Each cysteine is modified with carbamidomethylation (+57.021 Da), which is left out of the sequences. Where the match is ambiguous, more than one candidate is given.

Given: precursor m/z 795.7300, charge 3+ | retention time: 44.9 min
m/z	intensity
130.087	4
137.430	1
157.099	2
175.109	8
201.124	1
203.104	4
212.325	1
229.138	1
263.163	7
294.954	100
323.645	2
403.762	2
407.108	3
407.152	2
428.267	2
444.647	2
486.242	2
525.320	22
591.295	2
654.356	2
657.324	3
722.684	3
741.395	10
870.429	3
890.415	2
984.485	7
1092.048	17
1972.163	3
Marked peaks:
175.109 a2
203.104 b2
263.163 y5²⁺
428.267 y4
525.320 y5
654.356 y6
741.395 y7
984.485 y9
1092.048 y20²⁺
Peptide call: TTPSDVERDVTSLNESEPPGVR
Confidence: probable, 90%
Mods: none
Precursor mass error: +9.5 ppm
Intensity explained: 36%
Bonds covered: 6 of 21

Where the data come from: In terms of species, the sample is from Homo sapiens. Proteolysis: trypsin. Fragmentation mode: HCD.